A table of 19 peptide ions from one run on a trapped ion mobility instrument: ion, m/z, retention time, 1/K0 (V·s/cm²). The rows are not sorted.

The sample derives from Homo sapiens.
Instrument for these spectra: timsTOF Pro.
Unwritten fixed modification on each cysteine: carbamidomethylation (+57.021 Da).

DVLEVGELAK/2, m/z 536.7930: 57.8 min, 1/K0 0.891
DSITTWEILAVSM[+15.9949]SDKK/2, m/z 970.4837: 73.4 min, 1/K0 1.240
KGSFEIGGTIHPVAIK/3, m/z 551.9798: 48.6 min, 1/K0 0.861
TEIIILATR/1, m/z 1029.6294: 57.6 min, 1/K0 1.344
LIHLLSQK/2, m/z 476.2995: 34.5 min, 1/K0 0.832
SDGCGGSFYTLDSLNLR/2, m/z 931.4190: 73.8 min, 1/K0 1.121
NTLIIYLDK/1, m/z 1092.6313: 61.8 min, 1/K0 1.192
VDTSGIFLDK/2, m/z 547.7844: 52.6 min, 1/K0 0.876
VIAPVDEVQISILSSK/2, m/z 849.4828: 79.7 min, 1/K0 1.086
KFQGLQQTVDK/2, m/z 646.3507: 27.8 min, 1/K0 0.934
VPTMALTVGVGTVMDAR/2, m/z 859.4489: 78.0 min, 1/K0 1.099
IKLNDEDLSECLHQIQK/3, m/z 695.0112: 55.0 min, 1/K0 0.934
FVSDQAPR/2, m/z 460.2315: 23.2 min, 1/K0 0.797
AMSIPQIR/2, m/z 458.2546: 47.5 min, 1/K0 0.800
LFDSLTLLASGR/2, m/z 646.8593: 81.0 min, 1/K0 0.949
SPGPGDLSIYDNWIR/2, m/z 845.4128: 79.7 min, 1/K0 1.094
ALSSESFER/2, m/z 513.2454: 30.7 min, 1/K0 0.837
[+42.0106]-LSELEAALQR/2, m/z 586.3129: 70.7 min, 1/K0 0.946
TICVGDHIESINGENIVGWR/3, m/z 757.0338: 68.5 min, 1/K0 1.011